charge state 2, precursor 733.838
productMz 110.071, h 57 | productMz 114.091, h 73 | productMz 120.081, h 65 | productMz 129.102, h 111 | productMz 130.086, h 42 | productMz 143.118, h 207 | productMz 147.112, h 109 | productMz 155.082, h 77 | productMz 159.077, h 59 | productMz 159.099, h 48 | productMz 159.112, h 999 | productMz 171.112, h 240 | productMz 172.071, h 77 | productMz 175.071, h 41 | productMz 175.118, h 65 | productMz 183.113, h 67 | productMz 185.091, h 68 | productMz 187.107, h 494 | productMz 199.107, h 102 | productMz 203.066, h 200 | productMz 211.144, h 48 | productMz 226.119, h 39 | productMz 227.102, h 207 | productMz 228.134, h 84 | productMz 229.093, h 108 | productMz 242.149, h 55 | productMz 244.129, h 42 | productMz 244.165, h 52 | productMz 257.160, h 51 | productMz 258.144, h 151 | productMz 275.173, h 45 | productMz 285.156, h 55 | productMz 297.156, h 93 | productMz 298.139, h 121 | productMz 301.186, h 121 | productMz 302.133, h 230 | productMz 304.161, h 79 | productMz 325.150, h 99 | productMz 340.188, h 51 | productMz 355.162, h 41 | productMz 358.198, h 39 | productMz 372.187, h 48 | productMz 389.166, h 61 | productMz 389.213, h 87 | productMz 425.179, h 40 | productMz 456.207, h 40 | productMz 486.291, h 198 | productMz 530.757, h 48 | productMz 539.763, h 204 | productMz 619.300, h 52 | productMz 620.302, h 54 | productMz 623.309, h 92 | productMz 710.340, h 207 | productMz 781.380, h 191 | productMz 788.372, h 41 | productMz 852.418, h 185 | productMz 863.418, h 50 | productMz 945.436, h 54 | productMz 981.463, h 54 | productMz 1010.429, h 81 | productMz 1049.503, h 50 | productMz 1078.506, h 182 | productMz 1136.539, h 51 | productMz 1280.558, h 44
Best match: SVDSPEAASSFNQK
Confidence: 99%
Close rivals: -
Theoretical neutral mass: 1465.6685 Da | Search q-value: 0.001 | Neutral mass: 1465.661 Da | Order taken from the database: S1-V2, S10-F11
Assignments: 159.112 is a(2), 187.107 is b(2), 302.133 is b(3), 227.102 is internal PE, 710.340 is y(6), 539.763 is y(10) 2+, 203.066 is internal DS, 781.380 is y(7), 852.418 is y(8), 1078.506 is y(10), 258.144 is y(2)-NH3, 298.139 is internal PEA, 129.102 is y(1)-H2O, 147.112 is y(1), 199.107 is internal PE-CO, 623.309 is y(5), 389.213 is y(3), 185.091 is internal SP, 120.081 is Imm-F, 389.166 is b(4), 159.077 is internal AS, 981.463 is y(9), 257.160 is y(2)-H2O, 530.757 is y(10)-H2O 2+, 372.187 is y(3)-NH3, 275.173 is y(2), 1280.558 is y(12), 130.086 is y(1)-NH3, 175.071 is internal SS, 456.207 is internal PEAAS

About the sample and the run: Cleaved with trypsin. Instrument: Q Exactive, HCD.